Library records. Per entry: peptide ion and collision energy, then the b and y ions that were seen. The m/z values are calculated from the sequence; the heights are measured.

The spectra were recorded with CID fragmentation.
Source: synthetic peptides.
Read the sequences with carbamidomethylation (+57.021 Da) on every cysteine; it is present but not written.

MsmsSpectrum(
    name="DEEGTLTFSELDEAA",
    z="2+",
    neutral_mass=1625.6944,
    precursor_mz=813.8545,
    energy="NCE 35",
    masses=[734.320, 982.436, 645.273, 746.320, 893.389, 881.389, 980.421, 647.288, 1222.547, 1095.520, 1109.463, 1466.617, 405.162, 532.189, 1337.574, 374.119, 518.246, 245.077, 1196.568, 1253.590, 431.141, 1382.632],
    heights=[1000, 750, 607, 607, 571, 464, 286, 250, 250, 214, 214, 214, 143, 143, 143, 107, 107, 71, 71, 71, 36, 36],
    label=["y7", "y9", "b6", "b7", "b8", "y8", "b9", "y6", "b11", "y10", "b10", "b13", "y4", "b5", "b12", "b3", "y5", "b2", "y11", "y12", "b4", "y13"]
)

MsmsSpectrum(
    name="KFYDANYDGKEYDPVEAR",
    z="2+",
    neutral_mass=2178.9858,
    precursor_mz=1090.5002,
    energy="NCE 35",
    masses=[571.320, 1609.681, 1163.569, 1017.431, 1026.453, 978.453, 1626.740, 554.261, 952.919, 1278.596, 849.410, 1202.548, 1441.659, 686.347, 902.404, 1494.654, 1555.702, 813.873, 871.387, 1331.590, 1934.844, 739.341, 1074.453, 625.298, 903.404, 1106.548, 1741.766, 375.199, 439.234, 553.777],
    heights=[1000, 600, 470, 380, 200, 130, 130, 110, 110, 110, 90, 70, 70, 50, 50, 50, 50, 40, 40, 40, 40, 30, 30, 20, 20, 20, 20, 10, 10, 10],
    label=["y5", "b13", "y10", "b8", "y17++", "y8", "y14", "b4", "y16++", "y11", "y7", "b10", "y12", "y6", "b7", "b12", "y13", "y14++", "y15++", "b11", "b16", "b6", "b9", "b5", "b15++", "y9", "y15", "y3", "b3", "y9++"]
)

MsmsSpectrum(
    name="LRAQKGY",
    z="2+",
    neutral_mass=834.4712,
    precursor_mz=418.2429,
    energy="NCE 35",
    masses=[469.288, 597.383, 654.405, 327.706, 182.081, 239.103, 367.198, 270.192, 299.195, 566.293, 341.230, 361.701, 495.256],
    heights=[1000, 730, 540, 480, 400, 360, 210, 90, 90, 70, 50, 30, 20],
    label=["b4", "b5", "b6", "b6++", "y1", "y2", "y3", "b2", "b5++", "y5", "b3", "y6++", "y4"]
)